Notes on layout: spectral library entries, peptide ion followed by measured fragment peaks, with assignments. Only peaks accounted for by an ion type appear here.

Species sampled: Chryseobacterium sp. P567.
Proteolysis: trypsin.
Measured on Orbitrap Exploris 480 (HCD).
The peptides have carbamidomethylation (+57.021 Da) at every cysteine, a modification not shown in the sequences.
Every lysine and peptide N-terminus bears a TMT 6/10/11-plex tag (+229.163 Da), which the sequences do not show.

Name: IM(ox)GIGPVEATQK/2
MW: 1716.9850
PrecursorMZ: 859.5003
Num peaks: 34
230.170 25 intact tag
315.259 17 a1
343.254 11 b1
376.276 10 y1
426.292 3 b2-64
483.313 4 b3-64
486.324 1 y2-18
490.290 2 b2
504.335 4 y2
547.311 4 b3
588.356 1 y3-17
596.397 5 b4-64
605.382 5 y3
632.400 4 a4
653.417 5 b5-64
660.394 4 b4
676.418 7 y4
717.417 2 b5
805.463 5 y5
827.499 100 precursor-64^2+
849.539 1 b7-64
850.493 2 precursor-18^2+
850.995 2 precursor-18^2+ iso1
913.539 1 b7
1001.584 6 y7
1042.578 2 b8
1049.617 3 b9-64
1058.603 16 y8
1113.610 1 b9
1150.662 1 b10-64
1171.688 2 y9
1228.710 5 y10
1311.746 9 y11-64
1375.744 2 y11
Certainty: secure, 99%